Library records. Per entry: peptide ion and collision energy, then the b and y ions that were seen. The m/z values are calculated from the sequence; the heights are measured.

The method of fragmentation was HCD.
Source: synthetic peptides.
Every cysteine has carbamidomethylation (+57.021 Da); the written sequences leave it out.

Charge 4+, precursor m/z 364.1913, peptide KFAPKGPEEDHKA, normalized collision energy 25
MZ 178.108 INT 31 (y3 2+)
MZ 218.150 INT 7 (y2)
MZ 235.622 INT 29 (y4 2+)
MZ 275.796 INT 13 (y7 3+)
MZ 294.803 INT 23 (y8 3+)
MZ 300.143 INT 14 (y5 2+)
MZ 347.208 INT 19 (b3)
MZ 355.209 INT 32 (y3)
MZ 369.852 INT 26 (y10 3+)
MZ 393.532 INT 23 (y11 3+)
MZ 413.190 INT 24 (y7 2+)
MZ 441.701 INT 100 (y8 2+)
MZ 442.554 INT 36 (y12 3+)
MZ 444.261 INT 8 (b4)
MZ 470.236 INT 12 (y4)
MZ 550.275 INT 8 (b10 2+)
MZ 554.275 INT 76 (y10 2+)
MZ 589.794 INT 13 (y11 2+)
MZ 599.278 INT 9 (y5)
MZ 882.395 INT 7 (y8)

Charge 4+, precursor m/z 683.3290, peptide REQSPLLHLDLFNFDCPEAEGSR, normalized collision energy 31
MZ 175.119 INT 4 (y1)
MZ 262.151 INT 1 (y2)
MZ 286.151 INT 1 (b2)
MZ 319.172 INT 14 (y3)
MZ 373.177 INT 49 (y7 2+)
MZ 414.210 INT 1 (b3)
MZ 448.215 INT 13 (y4)
MZ 453.193 INT 14 (y8 2+)
MZ 481.264 INT 11 (b8 2+)
MZ 501.242 INT 4 (b4)
MZ 519.252 INT 32 (y5)
MZ 537.806 INT 9 (b9 2+)
MZ 570.970 INT 1 (b14 3+)
MZ 595.320 INT 48 (b10 2+)
MZ 609.313 INT 2 (b15 3+)
MZ 648.295 INT 21 (y6)
MZ 651.862 INT 58 (b11 2+)
MZ 711.378 INT 15 (b6)
MZ 725.396 INT 32 (b12 2+)
MZ 745.348 INT 100 (y7)
MZ 782.418 INT 75 (b13 2+)
MZ 824.462 INT 14 (b7)
MZ 855.952 INT 12 (b14 2+)
MZ 905.378 INT 18 (y8)
MZ 913.465 INT 49 (b15 2+)
MZ 961.521 INT 6 (b8)
MZ 993.481 INT 11 (b16 2+)
MZ 1020.405 INT 8 (y9)
MZ 1074.605 INT 3 (b9)
MZ 1106.528 INT 1 (b18 2+)
MZ 1115.533 INT 1 (y19 2+)
MZ 1189.632 INT 2 (b10)
MZ 1302.716 INT 1 (b11)

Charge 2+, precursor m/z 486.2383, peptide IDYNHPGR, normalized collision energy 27
MZ 175.119 INT 44 (y1)
MZ 229.118 INT 35 (b2)
MZ 329.193 INT 100 (y3)
MZ 372.183 INT 85 (y6 2+)
MZ 429.696 INT 94 (y7 2+)
MZ 466.252 INT 30 (y4)
MZ 580.295 INT 34 (y5)
MZ 743.358 INT 27 (y6)
MZ 858.385 INT 60 (y7)

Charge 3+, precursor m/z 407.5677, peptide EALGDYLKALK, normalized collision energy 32
MZ 147.113 INT 46 (y1)
MZ 201.087 INT 7 (b2)
MZ 230.168 INT 2 (y4 2+)
MZ 260.197 INT 21 (y2)
MZ 286.710 INT 1 (y5 2+)
MZ 331.234 INT 37 (y3)
MZ 368.242 INT 48 (y6 2+)
MZ 425.755 INT 25 (y7 2+)
MZ 454.266 INT 100 (y8 2+)
MZ 459.329 INT 46 (y4)
MZ 510.808 INT 15 (y9 2+)
MZ 546.327 INT 1 (y10 2+)
MZ 572.413 INT 44 (y5)
MZ 735.476 INT 23 (y6)
MZ 850.503 INT 6 (y7)
MZ 907.525 INT 19 (y8)